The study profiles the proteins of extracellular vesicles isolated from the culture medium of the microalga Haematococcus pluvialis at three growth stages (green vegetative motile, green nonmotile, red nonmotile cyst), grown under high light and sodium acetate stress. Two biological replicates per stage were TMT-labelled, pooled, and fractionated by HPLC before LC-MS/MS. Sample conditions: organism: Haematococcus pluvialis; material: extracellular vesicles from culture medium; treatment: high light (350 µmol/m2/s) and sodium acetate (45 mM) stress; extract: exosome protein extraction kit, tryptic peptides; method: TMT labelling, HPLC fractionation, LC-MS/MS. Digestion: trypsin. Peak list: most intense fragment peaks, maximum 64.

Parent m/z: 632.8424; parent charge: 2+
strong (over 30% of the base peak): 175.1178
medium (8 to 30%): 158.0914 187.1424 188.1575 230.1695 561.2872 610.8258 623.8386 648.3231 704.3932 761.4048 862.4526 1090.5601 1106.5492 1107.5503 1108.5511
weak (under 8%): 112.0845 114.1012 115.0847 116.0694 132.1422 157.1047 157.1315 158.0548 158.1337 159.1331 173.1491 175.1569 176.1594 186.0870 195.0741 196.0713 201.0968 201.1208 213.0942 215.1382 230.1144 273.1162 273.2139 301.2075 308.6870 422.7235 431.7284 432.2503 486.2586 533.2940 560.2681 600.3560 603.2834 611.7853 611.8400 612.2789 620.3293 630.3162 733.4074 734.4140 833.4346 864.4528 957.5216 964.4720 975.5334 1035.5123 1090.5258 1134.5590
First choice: (tmt)-AMESITLDR
Confidence: 99%
Modified residues: a TMT 6/10/11-plex tag on the N-terminus; Formula: C50[13C]4H94N13[15N]O18S; Theoretical neutral mass: 1263.6696 Da; Precursor error: +0.5 ppm; Protein match: argininosuccinate synthase (HaLaN_03290, A0A699YGJ4); Location: 326-334; Precursor neutral mass: 1263.670 Da
Assigned peaks:
y1-17: 158.0914
y1: 175.1178
int IT-28: 187.1424
int SI: 201.1208
int IT: 215.1382
intact tag: 230.1695
y2-17: 273.1162
a1: 273.2139
b1: 301.2075
b2: 432.2503
y4-18: 486.2586
a3: 533.2940
b3: 561.2872
a4: 620.3293
parent-18(2+): 623.8386
b4-18: 630.3162
b4: 648.3231
y6: 704.3932
a5: 733.4074
b5: 761.4048
y7: 833.4346
b6: 862.4526
b7-18: 957.5216
y8: 964.4720
b7: 975.5334
b8: 1090.5601